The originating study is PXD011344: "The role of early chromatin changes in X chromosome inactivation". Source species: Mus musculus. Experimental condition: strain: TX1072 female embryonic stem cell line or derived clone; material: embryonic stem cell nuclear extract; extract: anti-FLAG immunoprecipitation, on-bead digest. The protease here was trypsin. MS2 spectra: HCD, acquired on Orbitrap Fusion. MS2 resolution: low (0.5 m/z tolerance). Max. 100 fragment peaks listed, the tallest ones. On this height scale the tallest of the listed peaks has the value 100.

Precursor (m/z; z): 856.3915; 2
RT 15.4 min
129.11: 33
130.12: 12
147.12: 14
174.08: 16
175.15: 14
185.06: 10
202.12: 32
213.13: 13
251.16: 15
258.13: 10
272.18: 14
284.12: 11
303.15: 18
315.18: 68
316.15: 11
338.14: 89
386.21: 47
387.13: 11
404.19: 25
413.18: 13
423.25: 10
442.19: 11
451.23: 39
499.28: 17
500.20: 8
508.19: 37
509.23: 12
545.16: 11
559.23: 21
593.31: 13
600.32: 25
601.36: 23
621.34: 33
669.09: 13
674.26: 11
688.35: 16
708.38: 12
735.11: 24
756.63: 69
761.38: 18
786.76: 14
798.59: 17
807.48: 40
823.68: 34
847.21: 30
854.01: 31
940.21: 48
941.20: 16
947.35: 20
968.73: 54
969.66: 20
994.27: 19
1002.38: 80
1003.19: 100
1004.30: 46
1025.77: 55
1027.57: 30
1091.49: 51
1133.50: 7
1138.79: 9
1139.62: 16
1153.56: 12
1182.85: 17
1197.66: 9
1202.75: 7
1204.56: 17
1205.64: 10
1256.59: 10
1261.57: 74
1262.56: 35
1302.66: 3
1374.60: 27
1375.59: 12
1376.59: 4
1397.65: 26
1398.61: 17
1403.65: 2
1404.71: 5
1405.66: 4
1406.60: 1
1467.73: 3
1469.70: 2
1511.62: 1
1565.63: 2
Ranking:
  AEHLGLSGADSDEDPAK	99%
Modified residues: none | Molecular formula: C70H110N20O30 | Monoisotopic mass: 1710.7697 Da | Precursor mass error: -0.7 ppm | Share of listed intensity explained: 43% | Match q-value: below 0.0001 | Protein match: Protein cordon-bleu (Cobl, Q5NBX1) | Position in protein: 262-278 | Species: Mus musculus | Order not shown by the fragments: A1-E2, A9-D10, E13-D14, P15-A16
Annotation: y1-H2O 129.11, y1 147.12, y3 315.18, b3 338.14, y4-NH3 413.18, a4 423.25, b4 451.23, b5 508.19, b5 M+1 509.23, y5 559.23, a6 593.31, b6 621.34, y6 674.26, b7 708.38, y15^2 756.63, y7 761.38, prec-H2O^2 847.21, y9 947.35, y11 1091.49, b12 1153.56, y12 1204.56, y12 M+1 1205.64, y13 1261.57, y13 M+1 1262.56, y14 1374.60, y14 M+1 1375.59, b14 1397.65, b14 M+1 1398.61, y15 1511.62, b16 1565.63